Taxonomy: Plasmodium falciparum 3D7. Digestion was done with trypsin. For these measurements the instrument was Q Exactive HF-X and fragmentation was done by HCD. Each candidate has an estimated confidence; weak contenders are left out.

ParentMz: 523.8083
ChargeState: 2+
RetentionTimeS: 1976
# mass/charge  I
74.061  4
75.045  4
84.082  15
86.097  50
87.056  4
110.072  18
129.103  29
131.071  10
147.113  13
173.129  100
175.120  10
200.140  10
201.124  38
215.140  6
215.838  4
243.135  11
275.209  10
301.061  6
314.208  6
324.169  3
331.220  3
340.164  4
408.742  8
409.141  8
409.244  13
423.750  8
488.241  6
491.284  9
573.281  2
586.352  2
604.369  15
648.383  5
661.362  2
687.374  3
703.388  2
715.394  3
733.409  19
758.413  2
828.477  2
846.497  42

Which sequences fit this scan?
SILELSEKK (secure)

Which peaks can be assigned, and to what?
y1 at 147.113 | y2 at 275.209 | y4 at 491.284 | y5 at 604.369 | y6 at 733.409 | y7 at 846.497 | y7 2+ at 423.750 | b2 at 201.124 | b3 at 314.208 | y1-H2O at 129.103 | y5-H2O at 586.352 | y6-H2O at 715.394 | a2 at 173.129 | LE-CO internal at 215.140 | LE internal at 243.135 | Imm-K-NH3 at 84.082 | Imm-L/I at 86.097

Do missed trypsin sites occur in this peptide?
1; cleavage was missed after K8.

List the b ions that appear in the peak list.
b2 and b3.